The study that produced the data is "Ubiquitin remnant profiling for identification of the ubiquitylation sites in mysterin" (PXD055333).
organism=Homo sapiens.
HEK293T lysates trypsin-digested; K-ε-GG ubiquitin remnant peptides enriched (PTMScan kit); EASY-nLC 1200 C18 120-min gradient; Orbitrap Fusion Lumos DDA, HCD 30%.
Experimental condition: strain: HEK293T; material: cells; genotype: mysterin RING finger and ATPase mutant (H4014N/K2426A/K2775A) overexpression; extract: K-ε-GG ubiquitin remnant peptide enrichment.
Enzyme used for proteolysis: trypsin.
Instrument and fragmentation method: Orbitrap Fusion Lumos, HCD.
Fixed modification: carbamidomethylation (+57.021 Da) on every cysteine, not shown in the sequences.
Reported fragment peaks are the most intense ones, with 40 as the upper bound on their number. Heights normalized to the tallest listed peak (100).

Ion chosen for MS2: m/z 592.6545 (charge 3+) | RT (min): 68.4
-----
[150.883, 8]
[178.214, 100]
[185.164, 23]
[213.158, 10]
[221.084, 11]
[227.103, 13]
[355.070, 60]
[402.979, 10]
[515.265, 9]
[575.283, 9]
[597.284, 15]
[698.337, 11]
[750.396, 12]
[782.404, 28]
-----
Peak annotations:
597.284 → y5
698.337 → y6 +T
782.404 → y13++
213.158 → b2 +VI
185.164 → a2
Possible identities:
#1 VIPELNGK(gg)LTGM(ox)AFR	0.60